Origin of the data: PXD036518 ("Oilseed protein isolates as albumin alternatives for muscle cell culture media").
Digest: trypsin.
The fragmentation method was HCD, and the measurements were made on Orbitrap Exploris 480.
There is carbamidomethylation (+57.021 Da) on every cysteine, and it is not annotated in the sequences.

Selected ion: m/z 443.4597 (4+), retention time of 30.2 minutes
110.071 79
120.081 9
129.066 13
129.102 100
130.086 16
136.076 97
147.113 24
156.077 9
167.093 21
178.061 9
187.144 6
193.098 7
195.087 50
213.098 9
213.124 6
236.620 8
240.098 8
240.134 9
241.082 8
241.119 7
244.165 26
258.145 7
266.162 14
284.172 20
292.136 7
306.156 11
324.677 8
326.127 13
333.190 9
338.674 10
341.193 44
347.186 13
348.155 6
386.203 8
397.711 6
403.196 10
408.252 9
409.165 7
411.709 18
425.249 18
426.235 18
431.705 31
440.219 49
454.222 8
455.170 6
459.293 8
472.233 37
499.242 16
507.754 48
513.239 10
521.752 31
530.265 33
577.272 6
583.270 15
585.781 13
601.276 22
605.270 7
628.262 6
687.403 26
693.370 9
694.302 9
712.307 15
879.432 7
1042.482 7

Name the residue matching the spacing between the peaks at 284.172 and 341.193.
Spacing 57.021 -> glycine (G), residue mass 57.021.

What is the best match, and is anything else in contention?
KEQLGHEGYQEMGHK
Est. probability: 0.99
Close rivals: n/a

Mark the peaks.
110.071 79 Imm-H
120.081 9 none
129.066 13 none
129.102 100 y1-H2O
130.086 16 y1-NH3
136.076 97 Imm-Y
147.113 24 y1
156.077 9 none
167.093 21 internal GH-CO
178.061 9 none
187.144 6 none
193.098 7 none
195.087 50 internal GH
213.098 9 none
213.124 6 none
236.620 8 y4++
240.098 8 none
240.134 9 b2-H2O
241.082 8 none
241.119 7 b2-NH3
244.165 26 none
258.145 7 b2
266.162 14 y2-H2O
284.172 20 y2
292.136 7 y5-H2O++
306.156 11 none
324.677 8 none
326.127 13 internal MGH
333.190 9 none
338.674 10 b6-NH3++
341.193 44 y3
347.186 13 b6++
348.155 6 none
386.203 8 b3
397.711 6 none
403.196 10 b7-NH3++
408.252 9 none
409.165 7 none
411.709 18 b7++
425.249 18 none
426.235 18 none
431.705 31 b8-NH3++
440.219 49 b8++
454.222 8 y4-H2O
455.170 6 internal EMGH
459.293 8 none
472.233 37 y4
499.242 16 none
507.754 48 none
513.239 10 b9-NH3++
521.752 31 b9++
530.265 33 none
577.272 6 b10-NH3++
583.270 15 y5-H2O
585.781 13 b10++
601.276 22 y5
605.270 7 none
628.262 6 y11-NH3++
687.403 26 none
693.370 9 b6
694.302 9 none
712.307 15 y6-NH3
879.432 7 b8
1042.482 7 none

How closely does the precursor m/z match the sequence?
Against the calculated m/z of 443.4612, the error is -3.3 ppm.

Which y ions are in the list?
y1, y2, y3, y4 and y5.

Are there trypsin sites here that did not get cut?
1 missed, following K1.